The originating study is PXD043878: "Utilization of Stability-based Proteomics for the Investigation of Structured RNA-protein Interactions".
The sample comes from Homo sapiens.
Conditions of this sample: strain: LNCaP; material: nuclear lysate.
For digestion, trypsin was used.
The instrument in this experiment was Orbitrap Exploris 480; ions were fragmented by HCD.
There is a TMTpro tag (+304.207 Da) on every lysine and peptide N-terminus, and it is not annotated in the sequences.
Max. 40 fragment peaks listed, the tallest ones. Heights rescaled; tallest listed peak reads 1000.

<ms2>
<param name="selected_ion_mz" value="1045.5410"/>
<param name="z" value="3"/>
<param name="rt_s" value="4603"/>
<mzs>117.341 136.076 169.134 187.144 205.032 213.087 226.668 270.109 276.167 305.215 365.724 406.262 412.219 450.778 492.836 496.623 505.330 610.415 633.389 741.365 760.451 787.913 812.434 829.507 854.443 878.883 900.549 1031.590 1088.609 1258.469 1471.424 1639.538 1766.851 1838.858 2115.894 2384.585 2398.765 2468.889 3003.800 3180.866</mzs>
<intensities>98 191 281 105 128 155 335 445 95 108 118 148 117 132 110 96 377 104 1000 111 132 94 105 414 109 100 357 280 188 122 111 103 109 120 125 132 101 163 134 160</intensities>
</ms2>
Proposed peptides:
- TVQPVAMGPDGLPVDASSVSNNYIQTLG [90%]
Theoretical neutral mass: 3133.5926 Da | Mass error: +2.7 ppm | Intensity explained: 47% | Bonds covered: 7 of 27 | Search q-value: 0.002 | Source protein: Catenin delta-1 (CTNND1, O60716) | Location: 152-179 | Precursor neutral mass: 3133.601 Da | Peptide ends: one end was not made by the enzyme | Order not shown by the fragments: P4-V5, P9-G28
Interpreted peaks:
b1: 406.262
b2: 505.330
b3: 633.389
b5: 829.507
b6: 900.549
b7: 1031.590
b8: 1088.609
internal-GPD: 270.109
Y immonium: 136.076
whole tag: 305.215